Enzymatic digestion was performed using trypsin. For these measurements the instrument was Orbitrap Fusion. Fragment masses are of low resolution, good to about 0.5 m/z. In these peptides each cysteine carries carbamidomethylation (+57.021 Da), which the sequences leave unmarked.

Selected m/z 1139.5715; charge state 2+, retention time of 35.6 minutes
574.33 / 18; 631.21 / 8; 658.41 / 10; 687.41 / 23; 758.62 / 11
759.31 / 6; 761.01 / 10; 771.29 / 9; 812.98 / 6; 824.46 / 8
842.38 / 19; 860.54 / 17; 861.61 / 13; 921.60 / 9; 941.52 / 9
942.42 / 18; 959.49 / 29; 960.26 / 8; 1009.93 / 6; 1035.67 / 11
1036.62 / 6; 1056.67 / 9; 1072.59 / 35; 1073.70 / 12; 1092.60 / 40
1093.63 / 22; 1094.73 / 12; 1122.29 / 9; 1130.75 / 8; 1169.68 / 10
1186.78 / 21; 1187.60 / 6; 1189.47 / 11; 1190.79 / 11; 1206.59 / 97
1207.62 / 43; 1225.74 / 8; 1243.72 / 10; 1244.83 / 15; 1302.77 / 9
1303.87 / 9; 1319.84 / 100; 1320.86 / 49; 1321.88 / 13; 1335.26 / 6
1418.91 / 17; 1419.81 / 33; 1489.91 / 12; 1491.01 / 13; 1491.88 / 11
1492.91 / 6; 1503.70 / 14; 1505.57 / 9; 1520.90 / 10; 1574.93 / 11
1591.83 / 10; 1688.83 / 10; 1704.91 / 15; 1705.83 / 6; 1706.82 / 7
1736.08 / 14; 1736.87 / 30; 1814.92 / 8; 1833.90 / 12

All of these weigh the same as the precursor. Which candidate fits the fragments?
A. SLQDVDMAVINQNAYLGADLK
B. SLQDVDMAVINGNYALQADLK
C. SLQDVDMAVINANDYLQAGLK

Candidate B: SLQDVDMAVINGNYALQADLK.

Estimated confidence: almost certain
Peak identities: 1319.84 [y(12)], 1206.59 [y(11)], 1320.86 [y(12) M+1], 1207.62 [y(11) M+1], 1092.60 [y(10)], 1072.59 [b(10)], 959.49 [b(9)], 687.41 [y(6)], 1093.63 [y(10) M+1], 1186.78 [b(11)], 842.38 [b(8)-H2O], 942.42 [b(9)-NH3], 574.33 [y(5)], 1418.91 [y(13)], 860.54 [b(8)], 1704.91 [b(16)], 1736.08 [y(16)], 1503.70 [b(14)-NH3], 1491.01 [y(14) M+1], 1073.70 [b(10) M+1], 1489.91 [y(14)], 1035.67 [y(9)], 758.62 [y(7)], 1574.93 [b(15)-NH3], 1520.90 [b(14)], 1591.83 [b(15)], 1243.72 [b(12)], 1169.68 [b(11)-NH3], 658.41 [b(6)], 1302.77 [y(12)-NH3], 771.29 [b(7)-H2O], 921.60 [y(8)], 1303.87 [y(12)-NH3 M+1], 941.52 [b(9)-H2O], 1225.74 [b(12)-H2O], 1130.75 [parent-H2O^2+], 1814.92 [b(17)-H2O], 1187.60 [b(11) M+1], 1036.62 [y(9) M+1], 1705.83 [b(16) M+1]